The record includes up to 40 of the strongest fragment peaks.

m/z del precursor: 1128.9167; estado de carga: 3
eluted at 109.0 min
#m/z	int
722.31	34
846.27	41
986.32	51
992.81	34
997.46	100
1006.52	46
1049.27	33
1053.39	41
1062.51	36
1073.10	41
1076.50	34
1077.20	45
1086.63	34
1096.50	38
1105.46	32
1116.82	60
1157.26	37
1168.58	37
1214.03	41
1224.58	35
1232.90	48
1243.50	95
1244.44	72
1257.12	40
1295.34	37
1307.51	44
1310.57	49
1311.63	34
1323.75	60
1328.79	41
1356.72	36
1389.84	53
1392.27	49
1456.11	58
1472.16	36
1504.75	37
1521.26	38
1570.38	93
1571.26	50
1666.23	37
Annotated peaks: 846.27 -> y_8; 1243.50 -> y_12; 1244.44 -> y_12 iso1; 1356.72 -> y_13; 1504.75 -> y_31^2; 1521.26 -> b_31^2; 1570.38 -> b_32^2
Hits:
* TYITTALGGICGIIGSAYSVSLNPADSTLEAVAR: weak, 60%
Precursor neutral mass: 3383.728 Da

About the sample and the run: The peptides result from digestion with trypsin. Dissociation method: CID. MS2 resolution: low (0.5 m/z tolerance).